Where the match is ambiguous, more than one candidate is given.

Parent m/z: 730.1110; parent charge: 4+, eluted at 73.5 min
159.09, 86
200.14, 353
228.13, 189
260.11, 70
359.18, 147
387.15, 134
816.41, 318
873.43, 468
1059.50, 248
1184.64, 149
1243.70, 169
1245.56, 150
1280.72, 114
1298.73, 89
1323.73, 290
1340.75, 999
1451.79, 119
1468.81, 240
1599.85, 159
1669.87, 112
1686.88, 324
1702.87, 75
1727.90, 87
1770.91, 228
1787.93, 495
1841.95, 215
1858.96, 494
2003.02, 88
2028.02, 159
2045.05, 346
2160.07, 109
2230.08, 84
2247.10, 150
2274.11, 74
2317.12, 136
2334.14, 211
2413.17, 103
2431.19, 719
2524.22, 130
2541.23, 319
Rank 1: NLMQPSSDWATSMQPPSPPRPSRPPR, 0.99
PTMs: none
Elemental formula: C125H197N39O38S2
Precursor mass error: +0.9 ppm
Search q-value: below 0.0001
Stretches of unproven order: N1-L2, P16-R26
Peak annotations:
159.09, 86 immonium W
200.14, 353 a2
228.13, 189 b2
260.11, 70 int MQ
359.18, 147 b3
387.15, 134 int PSSD
816.41, 318 unknown
873.43, 468 unknown
1059.50, 248 unknown
1184.64, 149 unknown
1243.70, 169 y11
1245.56, 150 unknown
1280.72, 114 unknown
1298.73, 89 unknown
1323.73, 290 y12-NH3
1340.75, 999 y12
1451.79, 119 y13-NH3
1468.81, 240 y13
1599.85, 159 y14
1669.87, 112 y15-NH3
1686.88, 324 y15
1702.87, 75 unknown
1727.90, 87 unknown
1770.91, 228 y16-NH3
1787.93, 495 y16
1841.95, 215 y17-NH3
1858.96, 494 y17
2003.02, 88 unknown
2028.02, 159 y18-NH3
2045.05, 346 y18
2160.07, 109 y19
2230.08, 84 y20-NH3
2247.10, 150 y20
2274.11, 74 unknown
2317.12, 136 y21-NH3
2334.14, 211 y21
2413.17, 103 y22-H2O
2431.19, 719 y22
2524.22, 130 unknown
2541.23, 319 y23-H2O

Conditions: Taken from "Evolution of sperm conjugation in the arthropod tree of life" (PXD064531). The protease here was trypsin. The spectra were recorded on Orbitrap Fusion Lumos.